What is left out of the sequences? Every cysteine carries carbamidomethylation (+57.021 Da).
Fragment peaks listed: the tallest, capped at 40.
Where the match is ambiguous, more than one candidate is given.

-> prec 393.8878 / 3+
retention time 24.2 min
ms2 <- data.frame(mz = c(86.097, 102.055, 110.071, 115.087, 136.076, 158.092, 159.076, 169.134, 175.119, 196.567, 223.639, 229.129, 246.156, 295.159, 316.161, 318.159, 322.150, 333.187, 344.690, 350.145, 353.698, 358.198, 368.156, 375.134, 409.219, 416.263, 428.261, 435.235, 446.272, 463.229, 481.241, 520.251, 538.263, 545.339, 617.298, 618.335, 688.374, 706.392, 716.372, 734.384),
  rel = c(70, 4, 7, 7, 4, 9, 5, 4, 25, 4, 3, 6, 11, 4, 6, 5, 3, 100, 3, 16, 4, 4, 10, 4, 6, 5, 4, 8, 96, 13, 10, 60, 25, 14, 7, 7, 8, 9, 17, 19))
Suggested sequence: ETHLGPVISAR (prob. 99%)
Elemental formula: C51H86N16O16; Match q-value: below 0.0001; Protein: aldehyde dehydrogenase (NAD(+)) (SMACR_03754, A0A8S8ZIJ7); Species: Sordaria macrospora; Residues whose order the peaks leave open: E1-H3
Explained peaks: 175.12 y1, 246.16 y2, 333.19 y3, 446.27 y4, 223.64 y4++, 545.34 y5, 368.16 b3, 481.24 b4, 538.26 b5, 318.16 b6++, 734.38 b7, 158.09 y1-NH3, 229.13 y2-NH3, 316.16 y3-NH3, 428.26 y4-H2O, 350.15 b3-H2O, 463.23 b4-H2O, 520.25 b5-H2O, 617.30 b6-H2O, 716.37 b7-H2O, 102.06 a1, 706.39 a7, 159.08 SA internal, 409.22 THLG internal, 86.10 imm L/I, 110.07 imm H

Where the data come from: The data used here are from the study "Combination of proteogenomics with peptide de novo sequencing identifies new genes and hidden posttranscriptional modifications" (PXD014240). Organism(s): Sordaria macrospora. Experimental condition: strain: R19027 (wild type); genotype: wild type; genome: PRJNA391581; material: mycelium; time: 7 days; medium: BMM liquid medium; method: trypsin digestion, pH 8. Cleaved with trypsin.